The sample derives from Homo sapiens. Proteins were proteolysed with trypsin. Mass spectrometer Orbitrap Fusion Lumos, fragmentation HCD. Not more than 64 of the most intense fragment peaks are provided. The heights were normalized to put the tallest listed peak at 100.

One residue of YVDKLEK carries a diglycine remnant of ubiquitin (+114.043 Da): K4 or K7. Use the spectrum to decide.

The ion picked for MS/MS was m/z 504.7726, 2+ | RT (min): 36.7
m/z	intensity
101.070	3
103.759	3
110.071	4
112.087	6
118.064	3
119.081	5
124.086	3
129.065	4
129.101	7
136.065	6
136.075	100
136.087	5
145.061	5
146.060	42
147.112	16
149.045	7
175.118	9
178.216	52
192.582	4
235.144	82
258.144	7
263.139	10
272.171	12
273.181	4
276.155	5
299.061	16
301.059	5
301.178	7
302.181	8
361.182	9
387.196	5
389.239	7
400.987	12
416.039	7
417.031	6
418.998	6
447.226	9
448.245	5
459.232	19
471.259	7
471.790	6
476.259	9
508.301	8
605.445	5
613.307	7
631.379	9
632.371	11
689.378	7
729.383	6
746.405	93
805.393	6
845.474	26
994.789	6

The site is K4: YVDK[GG]LEK. K4 accounts for y1 at 147.112, y2 at 276.155 and y3 at 389.239, which K7 cannot do.

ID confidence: 99%
Fragment annotation: 147.11 -> y1 | 276.16 -> y2 | 389.24 -> y3 | 631.38 -> y4 | 746.41 -> y5 | 845.47 -> y6 | 263.14 -> b2 | 129.10 -> y1-H2O | 258.14 -> y2-H2O | 729.38 -> y5-NH3 | 235.14 -> a2 | 471.26 -> internal DK[GG]L | 136.08 -> imm. Y